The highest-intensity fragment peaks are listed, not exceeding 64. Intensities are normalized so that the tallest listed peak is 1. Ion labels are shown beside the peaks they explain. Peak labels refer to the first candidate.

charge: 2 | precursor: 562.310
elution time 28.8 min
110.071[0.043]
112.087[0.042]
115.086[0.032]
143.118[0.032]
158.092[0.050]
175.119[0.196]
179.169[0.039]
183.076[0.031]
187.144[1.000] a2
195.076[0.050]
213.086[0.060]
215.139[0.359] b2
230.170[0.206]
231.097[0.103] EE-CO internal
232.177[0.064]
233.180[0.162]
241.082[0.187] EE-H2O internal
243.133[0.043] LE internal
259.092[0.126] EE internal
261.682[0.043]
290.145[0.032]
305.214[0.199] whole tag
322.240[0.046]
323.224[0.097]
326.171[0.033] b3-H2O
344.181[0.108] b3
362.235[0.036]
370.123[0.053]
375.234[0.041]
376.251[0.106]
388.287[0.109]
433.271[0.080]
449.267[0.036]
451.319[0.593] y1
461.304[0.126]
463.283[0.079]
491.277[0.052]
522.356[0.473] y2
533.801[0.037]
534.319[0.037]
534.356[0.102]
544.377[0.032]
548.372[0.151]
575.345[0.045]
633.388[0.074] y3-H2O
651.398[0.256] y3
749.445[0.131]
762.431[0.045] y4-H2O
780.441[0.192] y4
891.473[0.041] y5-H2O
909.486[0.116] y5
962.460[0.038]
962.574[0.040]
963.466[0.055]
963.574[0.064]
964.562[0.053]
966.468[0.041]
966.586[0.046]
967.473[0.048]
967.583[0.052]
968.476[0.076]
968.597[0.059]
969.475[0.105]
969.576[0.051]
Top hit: TLEEEAK[TMTpro]
Posterior probability: 99%
Alternatives: nothing close
PTMs: a TMTpro tag on K7; Molecular formula: C42[13C]7H83N9[15N]2O18; Calculated monoisotopic mass: 1122.6093 Da; Intensity explained: 55%; Bond coverage: 5 of 6; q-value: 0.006; Taxon: Homo sapiens; Order not shown by the fragments: T1-L2

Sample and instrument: Organism(s): Homo sapiens. Proteolysis: trypsin. These are HCD spectra acquired on Orbitrap Exploris 480.